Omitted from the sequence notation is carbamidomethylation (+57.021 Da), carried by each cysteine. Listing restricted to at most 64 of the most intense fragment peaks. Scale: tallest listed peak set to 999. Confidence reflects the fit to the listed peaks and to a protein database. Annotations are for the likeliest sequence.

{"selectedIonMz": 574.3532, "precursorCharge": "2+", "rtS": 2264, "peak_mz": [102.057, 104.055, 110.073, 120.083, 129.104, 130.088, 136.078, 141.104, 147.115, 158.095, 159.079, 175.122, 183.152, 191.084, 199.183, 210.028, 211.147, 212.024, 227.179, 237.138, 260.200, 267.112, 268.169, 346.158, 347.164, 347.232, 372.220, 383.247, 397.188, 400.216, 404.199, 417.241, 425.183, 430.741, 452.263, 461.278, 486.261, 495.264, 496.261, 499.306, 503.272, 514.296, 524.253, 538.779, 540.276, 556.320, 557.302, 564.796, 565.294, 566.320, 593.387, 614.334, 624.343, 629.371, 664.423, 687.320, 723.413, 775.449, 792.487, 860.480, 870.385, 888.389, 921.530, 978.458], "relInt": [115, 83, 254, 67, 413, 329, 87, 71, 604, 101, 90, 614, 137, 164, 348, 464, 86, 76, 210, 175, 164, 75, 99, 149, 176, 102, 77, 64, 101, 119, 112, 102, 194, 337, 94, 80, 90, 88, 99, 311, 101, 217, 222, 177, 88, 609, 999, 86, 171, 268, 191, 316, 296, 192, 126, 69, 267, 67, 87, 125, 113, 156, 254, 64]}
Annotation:
- 102.057: immonium E
- 110.073: immonium H
- 129.104: y1-H2O
- 130.088: y1-NH3
- 147.115: y1
- 199.183: a2
- 227.179: b2
- 383.247: y3
- 452.263: y8-H2O++
- 593.387: y5
- 664.423: y6
- 792.487: y7
- 921.530: y8
Proposed peptide: ILEQAPLHVK 0.99
Modifications: none | Formula: C53H90N14O14 | Calculated mass: 1146.6761 Da | Error: +13.7 ppm | Bond coverage: 6 of 9 | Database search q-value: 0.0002 | Measured neutral mass: 1146.692 Da | Residues the ladder does not order: P6-L7, H8-V9

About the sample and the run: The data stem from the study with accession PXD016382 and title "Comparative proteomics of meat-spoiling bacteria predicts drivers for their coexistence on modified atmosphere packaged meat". Recorded for this sample: material: bacterial cells; medium: meat simulation medium; time: exponential growth phase. Proteins were digested with trypsin. Acquisition details: instrument Q Exactive HF-X, fragmentation HCD.